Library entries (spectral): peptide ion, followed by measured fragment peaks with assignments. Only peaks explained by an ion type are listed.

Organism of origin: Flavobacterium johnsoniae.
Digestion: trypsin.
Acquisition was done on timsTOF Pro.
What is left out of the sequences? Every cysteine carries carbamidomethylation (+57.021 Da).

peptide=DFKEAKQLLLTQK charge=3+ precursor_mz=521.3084
x:235.109 | intensity:7 | label:a2
x:343.197 | intensity:4 | label:int LTQ
x:376.219 | intensity:14 | label:y3
x:413.263 | intensity:15 | label:y7-H2O^2
x:489.305 | intensity:29 | label:y4
x:502.232 | intensity:6 | label:b4-H2O
x:515.626 | intensity:5 | label:parent-NH3^3
x:591.272 | intensity:24 | label:b5
x:602.384 | intensity:50 | label:y5
x:715.473 | intensity:36 | label:y6
x:719.374 | intensity:12 | label:b6
x:960.505 | intensity:8 | label:b8
x:1282.778 | intensity:18 | label:y11-NH3
x:1299.801 | intensity:25 | label:y11
x:1561.901 | intensity:100 | label:parent
Posterior probability: 90%

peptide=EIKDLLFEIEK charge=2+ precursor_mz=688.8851
x:389.244 | intensity:2 | label:y3
x:468.251 | intensity:5 | label:b4-H2O
x:486.261 | intensity:5 | label:b4
x:500.267 | intensity:3 | label:y4-H2O
x:518.283 | intensity:3 | label:y4
x:559.316 | intensity:3 | label:y9-NH3^2
x:567.829 | intensity:11 | label:y9^2
x:581.331 | intensity:4 | label:b5-H2O
x:599.333 | intensity:4 | label:b5
x:665.350 | intensity:3 | label:y5
x:680.382 | intensity:3 | label:parent-NH3^2
x:778.431 | intensity:18 | label:y6
x:970.523 | intensity:5 | label:b8-H2O
x:988.541 | intensity:5 | label:b8
x:1006.546 | intensity:24 | label:y8
x:1084.594 | intensity:7 | label:b9-NH3
x:1134.643 | intensity:5 | label:y9
x:1247.730 | intensity:16 | label:y10
x:1376.761 | intensity:100 | label:parent
Posterior probability: 99%

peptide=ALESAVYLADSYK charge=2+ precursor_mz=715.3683
x:300.155 | intensity:2 | label:int LAD
x:310.177 | intensity:6 | label:y2
x:314.170 | intensity:7 | label:b3
x:383.189 | intensity:7 | label:b4-H2O
x:387.187 | intensity:4 | label:int ESAV
x:397.209 | intensity:9 | label:y3
x:401.204 | intensity:2 | label:b4
x:447.262 | intensity:2 | label:int AVYL
x:454.230 | intensity:12 | label:b5-H2O
x:472.240 | intensity:8 | label:b5
x:512.237 | intensity:17 | label:y4
x:553.296 | intensity:3 | label:b6-H2O
x:565.258 | intensity:5 | label:y5-H2O
x:571.306 | intensity:11 | label:b6
x:583.272 | intensity:30 | label:y5
x:696.358 | intensity:42 | label:y6
x:859.418 | intensity:100 | label:y7
x:958.488 | intensity:67 | label:y8
x:1029.527 | intensity:30 | label:y9
x:1116.557 | intensity:58 | label:y10
x:1227.591 | intensity:3 | label:y11-H2O
x:1228.594 | intensity:4 | label:y11-H2O+i
x:1245.596 | intensity:43 | label:y11
Posterior probability: 99%